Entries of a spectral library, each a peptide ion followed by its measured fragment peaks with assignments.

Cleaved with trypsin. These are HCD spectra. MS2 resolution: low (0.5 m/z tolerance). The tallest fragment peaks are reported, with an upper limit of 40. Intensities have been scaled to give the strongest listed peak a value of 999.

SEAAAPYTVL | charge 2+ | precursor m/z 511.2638
110.04/366; 115.05/411; 116.04/269; 120.08/557; 129.16/339; 132.19/474 "y1"; 133.04/311; 136.06/534 "immonium Y";
171.10/246; 173.16/393; 175.16/446; 178.03/549; 189.15/585 "a2"; 201.09/421; 210.09/626; 212.11/322;
217.02/623 "b2"; 223.14/336; 227.06/239; 231.21/307 "y2"; 233.12/412; 251.19/310; 261.12/421; 270.10/249 "b3-H2O";
288.22/653 "b3"; 344.19/999; 345.16/237; 346.27/210; 359.08/238 "b4"; 362.21/285; 369.22/263; 386.22/300;
415.22/241; 430.32/217 "b5"; 527.30/206 "b6"; 556.35/454; 557.32/234; 564.35/247; 720.47/401; 778.62/285
Probability correct: 0.99